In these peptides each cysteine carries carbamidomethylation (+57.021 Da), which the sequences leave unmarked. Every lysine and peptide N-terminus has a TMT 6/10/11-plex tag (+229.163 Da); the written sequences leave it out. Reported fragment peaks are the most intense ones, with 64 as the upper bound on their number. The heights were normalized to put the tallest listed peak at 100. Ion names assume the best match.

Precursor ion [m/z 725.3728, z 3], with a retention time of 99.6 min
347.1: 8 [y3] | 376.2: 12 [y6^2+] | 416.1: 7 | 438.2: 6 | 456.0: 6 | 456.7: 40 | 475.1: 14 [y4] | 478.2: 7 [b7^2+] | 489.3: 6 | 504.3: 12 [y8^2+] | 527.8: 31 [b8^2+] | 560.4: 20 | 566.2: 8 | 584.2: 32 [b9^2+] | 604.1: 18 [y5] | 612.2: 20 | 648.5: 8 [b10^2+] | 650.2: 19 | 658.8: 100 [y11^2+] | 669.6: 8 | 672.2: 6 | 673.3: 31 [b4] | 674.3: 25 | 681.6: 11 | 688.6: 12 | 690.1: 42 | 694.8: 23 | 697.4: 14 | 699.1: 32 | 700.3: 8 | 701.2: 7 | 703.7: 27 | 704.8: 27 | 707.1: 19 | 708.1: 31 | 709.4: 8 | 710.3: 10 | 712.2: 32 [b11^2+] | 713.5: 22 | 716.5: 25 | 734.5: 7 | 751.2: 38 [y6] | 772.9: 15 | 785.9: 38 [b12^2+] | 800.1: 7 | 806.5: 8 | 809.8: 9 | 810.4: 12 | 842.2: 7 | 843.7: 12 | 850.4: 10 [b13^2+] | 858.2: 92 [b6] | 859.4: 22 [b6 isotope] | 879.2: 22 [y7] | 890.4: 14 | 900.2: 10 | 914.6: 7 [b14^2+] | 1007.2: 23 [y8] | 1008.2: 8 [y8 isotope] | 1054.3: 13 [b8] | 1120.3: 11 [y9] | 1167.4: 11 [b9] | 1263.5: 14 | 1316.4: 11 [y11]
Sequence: DTNLGQPVIQQFEQDGR
P(correct): 99%
Modifications: only the fixed ones
Elemental formula: C90[13C]4H149N26[15N]O32
Calculated monoisotopic mass: 2173.0966 Da
Matched intensity: 50%
Backbone bonds with an ion: 10 of 16
Measured neutral mass: 2173.097 Da
Order not shown by the fragments: D1-L4, G5-Q6, D15-R17

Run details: The biological source of the sample is Mus musculus. The proteins had been digested by trypsin. Method used for fragmentation: CID. Fragment m/z values are accurate only to about 0.5.